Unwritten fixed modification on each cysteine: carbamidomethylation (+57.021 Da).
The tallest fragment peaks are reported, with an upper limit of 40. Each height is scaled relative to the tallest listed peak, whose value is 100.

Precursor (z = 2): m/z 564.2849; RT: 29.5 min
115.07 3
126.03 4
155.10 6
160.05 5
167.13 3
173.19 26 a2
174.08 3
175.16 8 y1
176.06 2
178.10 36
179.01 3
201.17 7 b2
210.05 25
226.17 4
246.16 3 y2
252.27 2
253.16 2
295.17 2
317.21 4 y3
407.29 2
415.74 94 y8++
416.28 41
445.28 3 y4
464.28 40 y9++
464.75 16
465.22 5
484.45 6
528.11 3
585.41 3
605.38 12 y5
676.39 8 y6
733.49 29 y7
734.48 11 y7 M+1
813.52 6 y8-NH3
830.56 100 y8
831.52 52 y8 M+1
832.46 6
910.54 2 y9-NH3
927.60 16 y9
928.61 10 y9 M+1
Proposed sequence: SLPPGACQAAR, probability 0.99
Modifications: only the fixed ones
Chemical formula: C46H78N16O15S
Calculated mass: 1126.5553 Da
Error: -0.1 ppm
Neutral mass: 1126.555 Da
Residues the ladder does not order: S1-L2

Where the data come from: Digestion enzyme: trypsin. Dissociation method: HCD. Fragment masses are of low resolution, good to about 0.5 m/z.